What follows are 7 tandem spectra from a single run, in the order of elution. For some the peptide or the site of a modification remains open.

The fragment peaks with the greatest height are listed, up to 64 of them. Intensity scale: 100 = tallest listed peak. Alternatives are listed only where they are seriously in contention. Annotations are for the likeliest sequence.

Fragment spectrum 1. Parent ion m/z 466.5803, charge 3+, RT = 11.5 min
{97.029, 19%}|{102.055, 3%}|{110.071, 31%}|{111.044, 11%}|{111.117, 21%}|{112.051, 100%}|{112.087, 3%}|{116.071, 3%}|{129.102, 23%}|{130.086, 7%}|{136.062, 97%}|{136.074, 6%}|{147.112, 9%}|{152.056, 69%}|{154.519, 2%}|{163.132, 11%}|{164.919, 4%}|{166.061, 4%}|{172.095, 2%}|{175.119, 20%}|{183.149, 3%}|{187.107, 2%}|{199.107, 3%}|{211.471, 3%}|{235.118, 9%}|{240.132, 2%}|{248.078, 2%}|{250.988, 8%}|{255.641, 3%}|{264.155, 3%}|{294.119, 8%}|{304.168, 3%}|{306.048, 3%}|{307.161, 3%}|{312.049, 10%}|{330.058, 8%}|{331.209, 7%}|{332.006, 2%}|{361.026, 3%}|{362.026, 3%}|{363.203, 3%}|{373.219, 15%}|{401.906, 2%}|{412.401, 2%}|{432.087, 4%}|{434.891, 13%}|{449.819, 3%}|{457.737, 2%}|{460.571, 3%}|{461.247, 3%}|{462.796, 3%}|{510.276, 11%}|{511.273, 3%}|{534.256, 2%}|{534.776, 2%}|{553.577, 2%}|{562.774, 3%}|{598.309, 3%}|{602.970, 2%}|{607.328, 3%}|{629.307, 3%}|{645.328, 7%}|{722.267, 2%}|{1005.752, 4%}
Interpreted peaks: y1 (175.119), y3 (331.209), y6 (645.328), b4^2 (264.155), b9^2 (534.256), b10^2 (562.774), y11-H2O^2 (598.309), b4-NH3 (510.276), b4-NH3^2 (255.641), b5-NH3^2 (304.168), prec-H2O^3 (460.571), imm(E) (102.055), imm(R-NH3) (112.087)
Best match: [Formyl]-RRVSPEGQEGVR
Match confidence: 0.35

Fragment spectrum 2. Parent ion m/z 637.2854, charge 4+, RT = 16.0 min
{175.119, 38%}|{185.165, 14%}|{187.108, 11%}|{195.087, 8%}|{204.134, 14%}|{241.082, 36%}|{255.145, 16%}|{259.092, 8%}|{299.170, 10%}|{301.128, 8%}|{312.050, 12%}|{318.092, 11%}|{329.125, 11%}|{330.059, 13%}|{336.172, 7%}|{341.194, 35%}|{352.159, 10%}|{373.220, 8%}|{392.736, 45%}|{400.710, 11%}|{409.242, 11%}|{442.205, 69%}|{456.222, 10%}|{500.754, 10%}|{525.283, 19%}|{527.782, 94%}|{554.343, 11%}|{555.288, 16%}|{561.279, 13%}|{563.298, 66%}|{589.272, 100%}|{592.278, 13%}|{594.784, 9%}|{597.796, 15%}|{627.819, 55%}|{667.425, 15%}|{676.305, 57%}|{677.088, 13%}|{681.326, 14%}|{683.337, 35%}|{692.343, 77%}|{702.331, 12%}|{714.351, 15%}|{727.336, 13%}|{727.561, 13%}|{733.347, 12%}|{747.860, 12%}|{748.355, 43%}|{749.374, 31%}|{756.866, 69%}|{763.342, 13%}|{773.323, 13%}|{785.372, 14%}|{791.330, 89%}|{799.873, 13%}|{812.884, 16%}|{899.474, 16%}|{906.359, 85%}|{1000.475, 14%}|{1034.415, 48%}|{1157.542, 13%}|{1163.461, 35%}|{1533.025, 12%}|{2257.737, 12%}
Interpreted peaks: y2 (255.145), y10^2 (527.782), y11^2 (563.298), y12^2 (627.819), y13^2 (692.343), y14^2 (756.866), b4 (442.205), b5 (589.272), b6 (676.305), b7 (791.330), b8 (906.359), b9 (1034.415), b10 (1163.461), y13-H2O^2 (683.337), y14-H2O^2 (747.860), y14-NH3^2 (748.355), b7-H2O (773.323), a5 (561.279), a7 (763.342), int. EE-H2O (241.082), int. EE (259.092), int. SDD (318.092), int. PSR (341.194)
Best match: [Formyl]-ERGAFSDDQEEEAPSRPAGPHVH
Match confidence: 0.55

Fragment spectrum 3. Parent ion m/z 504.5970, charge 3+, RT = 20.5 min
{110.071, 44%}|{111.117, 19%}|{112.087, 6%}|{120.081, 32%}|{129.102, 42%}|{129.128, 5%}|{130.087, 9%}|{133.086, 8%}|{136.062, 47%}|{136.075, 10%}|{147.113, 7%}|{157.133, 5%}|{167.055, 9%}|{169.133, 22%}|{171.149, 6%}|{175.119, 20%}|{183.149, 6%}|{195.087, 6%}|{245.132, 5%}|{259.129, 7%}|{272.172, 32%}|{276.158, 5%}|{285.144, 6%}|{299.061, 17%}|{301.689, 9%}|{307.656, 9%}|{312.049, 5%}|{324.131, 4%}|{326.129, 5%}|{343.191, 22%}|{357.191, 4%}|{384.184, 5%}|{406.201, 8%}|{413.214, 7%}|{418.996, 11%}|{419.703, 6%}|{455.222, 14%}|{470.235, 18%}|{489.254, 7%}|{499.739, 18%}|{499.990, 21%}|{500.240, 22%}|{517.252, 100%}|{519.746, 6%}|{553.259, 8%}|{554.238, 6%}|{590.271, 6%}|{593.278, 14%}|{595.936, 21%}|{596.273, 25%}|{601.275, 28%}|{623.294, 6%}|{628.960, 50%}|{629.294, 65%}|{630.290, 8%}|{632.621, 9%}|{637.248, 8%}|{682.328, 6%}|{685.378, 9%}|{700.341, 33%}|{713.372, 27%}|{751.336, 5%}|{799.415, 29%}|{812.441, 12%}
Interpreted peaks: y1 (147.113), y2 (276.158), y3 (413.214), y4 (470.235), y5 (601.275), y6 (700.341), y7 (799.415), b4 (517.252), b4^2 (259.129), b5^2 (307.656), b6 (713.372), b6^2 (357.191), b7 (812.441), y1-H2O (129.102), y1-NH3 (130.087), y6-H2O (682.328), a4 (489.254), a6 (685.378), int. GHE (324.131), int. MGH (326.129), imm(H) (110.071), imm(R-NH3) (112.087), imm(F) (120.081)
Best match: [Formyl]-FRGQPVVVMGHEK
Match confidence: 0.65

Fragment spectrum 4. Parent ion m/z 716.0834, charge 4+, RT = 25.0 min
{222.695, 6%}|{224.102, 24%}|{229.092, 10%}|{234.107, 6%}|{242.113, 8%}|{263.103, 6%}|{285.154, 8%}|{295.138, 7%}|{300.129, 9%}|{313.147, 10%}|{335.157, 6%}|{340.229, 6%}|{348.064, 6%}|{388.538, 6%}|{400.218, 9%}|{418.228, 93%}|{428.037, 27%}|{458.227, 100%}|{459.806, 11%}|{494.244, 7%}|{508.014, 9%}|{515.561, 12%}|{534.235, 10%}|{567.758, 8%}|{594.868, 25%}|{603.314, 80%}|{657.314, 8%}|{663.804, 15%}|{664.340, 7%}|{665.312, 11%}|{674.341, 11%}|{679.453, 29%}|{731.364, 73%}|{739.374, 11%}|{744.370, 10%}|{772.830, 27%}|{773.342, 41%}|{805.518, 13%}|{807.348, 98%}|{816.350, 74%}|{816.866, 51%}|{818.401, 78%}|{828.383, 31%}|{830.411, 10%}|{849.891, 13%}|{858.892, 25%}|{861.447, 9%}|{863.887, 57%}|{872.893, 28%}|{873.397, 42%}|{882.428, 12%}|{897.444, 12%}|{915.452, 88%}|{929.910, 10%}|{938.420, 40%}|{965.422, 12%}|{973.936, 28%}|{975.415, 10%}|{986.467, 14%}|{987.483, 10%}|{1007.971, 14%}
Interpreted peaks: y4 (418.228), y7 (603.314), y8 (674.341), y9 (731.364), y10 (818.401), y11 (915.452), y11^2 (458.227), b2 (229.092), b3 (300.129), b12^2 (663.804), b13^2 (772.830), b13^3 (515.561), b14^2 (816.350), b15^2 (872.893), b16^2 (938.420), b17^2 (973.936), y4-H2O (400.218), y8-NH3 (657.314), y11-H2O (897.444), b14-H2O^2 (807.348), b15-H2O^2 (863.887), b16-NH3^2 (929.910), b17-NH3^2 (965.422), int. PSG-H2O (224.102), int. PSG (242.113), b15^2 iso1 (873.397)
Best match: NNAGGHYNHTLFW[Dioxidation]SLMAPSGAGGAPSSK
Match confidence: 0.40

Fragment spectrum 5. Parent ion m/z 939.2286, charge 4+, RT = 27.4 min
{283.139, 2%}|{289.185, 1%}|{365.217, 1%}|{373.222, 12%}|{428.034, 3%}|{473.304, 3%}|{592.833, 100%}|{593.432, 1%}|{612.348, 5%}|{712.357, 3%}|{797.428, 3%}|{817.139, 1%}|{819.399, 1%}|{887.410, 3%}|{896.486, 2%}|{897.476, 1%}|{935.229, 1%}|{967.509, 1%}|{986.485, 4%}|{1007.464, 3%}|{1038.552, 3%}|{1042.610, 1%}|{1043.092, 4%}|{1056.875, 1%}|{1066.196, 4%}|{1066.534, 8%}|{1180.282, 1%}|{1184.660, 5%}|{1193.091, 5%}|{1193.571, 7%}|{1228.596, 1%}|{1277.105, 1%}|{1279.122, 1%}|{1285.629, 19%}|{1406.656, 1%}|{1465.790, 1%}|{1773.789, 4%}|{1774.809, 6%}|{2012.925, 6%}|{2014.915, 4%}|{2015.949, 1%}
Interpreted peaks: y3 (289.185), y5 (473.304), y11 (1184.660), y11^2 (592.833), y26^3 (986.485), y29^3 (1066.196), b3 (283.139), b8 (797.428), b23-NH3^2 (1277.105), int. PFK (373.222), int. PFKPAA (612.348), int. PRIETD (712.357), y29^3 iso1 (1066.534)
Best match: NAPFKPAAPPEW[Dioxidation]NLADLYVGRDDPRIETDLAAAK
Match confidence: 0.30

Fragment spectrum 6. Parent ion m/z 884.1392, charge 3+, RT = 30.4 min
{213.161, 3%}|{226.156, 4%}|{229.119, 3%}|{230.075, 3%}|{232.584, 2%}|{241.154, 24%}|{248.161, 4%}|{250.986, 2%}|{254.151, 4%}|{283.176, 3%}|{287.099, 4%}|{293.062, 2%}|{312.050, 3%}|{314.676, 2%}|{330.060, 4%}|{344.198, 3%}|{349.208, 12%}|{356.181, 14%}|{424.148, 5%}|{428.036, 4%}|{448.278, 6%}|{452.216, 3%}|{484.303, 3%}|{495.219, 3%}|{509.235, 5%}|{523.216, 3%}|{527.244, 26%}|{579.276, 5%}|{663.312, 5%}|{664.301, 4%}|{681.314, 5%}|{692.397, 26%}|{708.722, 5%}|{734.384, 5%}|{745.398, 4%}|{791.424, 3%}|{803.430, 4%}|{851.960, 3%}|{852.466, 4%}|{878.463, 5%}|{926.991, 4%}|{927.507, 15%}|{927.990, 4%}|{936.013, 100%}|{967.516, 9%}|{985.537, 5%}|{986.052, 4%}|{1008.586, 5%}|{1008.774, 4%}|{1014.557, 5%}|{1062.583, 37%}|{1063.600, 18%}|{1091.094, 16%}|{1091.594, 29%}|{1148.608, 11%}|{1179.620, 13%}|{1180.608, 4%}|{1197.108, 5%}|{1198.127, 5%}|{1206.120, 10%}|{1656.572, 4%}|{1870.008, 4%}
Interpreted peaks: y2 (248.161), y3 (349.208), y4 (448.278), y6 (692.397), y8 (967.516), y14^2 (851.960), y16^2 (936.013), y17^2 (985.537), y19^2 (1062.583), y20^2 (1091.094), b2 (241.154), b3 (356.181), b5 (527.244), b7 (681.314), y7-NH3 (803.430), y16-NH3^2 (927.507), y22-NH3^2 (1197.108), b4-H2O (452.216), b5-H2O (509.235), b7-H2O (663.312), b7-NH3 (664.301), a2 (213.161), prec-NH3^3 (878.463), int. ID (229.119), int. DN (230.075), int. PGV (254.151), int. DNG (287.099), int. PFV (344.198), y14^2 iso1 (852.466), y20^2 iso1 (1091.594)
Best match: [Formyl]-VIDNGPGVPATLRDHLFQPFVTTK
Match confidence: 0.85

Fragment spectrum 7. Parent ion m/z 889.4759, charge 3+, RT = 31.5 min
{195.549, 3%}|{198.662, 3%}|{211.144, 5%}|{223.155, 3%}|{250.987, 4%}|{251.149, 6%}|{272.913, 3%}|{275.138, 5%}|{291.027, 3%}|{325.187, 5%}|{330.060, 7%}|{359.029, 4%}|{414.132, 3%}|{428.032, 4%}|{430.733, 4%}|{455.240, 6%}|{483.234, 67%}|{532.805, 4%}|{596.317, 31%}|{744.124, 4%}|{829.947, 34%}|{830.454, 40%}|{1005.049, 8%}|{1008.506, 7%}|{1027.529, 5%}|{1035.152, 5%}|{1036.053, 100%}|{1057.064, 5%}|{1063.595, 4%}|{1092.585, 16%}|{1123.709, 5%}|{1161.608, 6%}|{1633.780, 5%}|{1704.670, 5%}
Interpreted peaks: y9 (1063.595), y15^2 (829.947), y19^2 (1036.053), y20^2 (1092.585), b2 (275.138), b4 (483.234), b5 (596.317), b9 (1008.506), y10-NH3 (1161.608), y19-NH3^2 (1027.529), a4 (455.240), int. LP (211.144), int. HL-CO (223.155), int. HL (251.149), y15^2 iso1 (830.454)
Best match: [Formyl]-VFAHLPLSDGPIVNDSLTQVGFRR
Match confidence: 0.40

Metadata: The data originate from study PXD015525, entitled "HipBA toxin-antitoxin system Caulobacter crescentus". The sample under study is from Caulobacter vibrioides NA1000. Sample details: strain: NA1000; material: cells; genotype: wild type; time: exponential phase; medium: PYE; extract: SCX fraction, IMAC phosphopeptide enrichment. Digestion protease: trypsin. For these measurements the instrument was Q Exactive and fragmentation was done by HCD.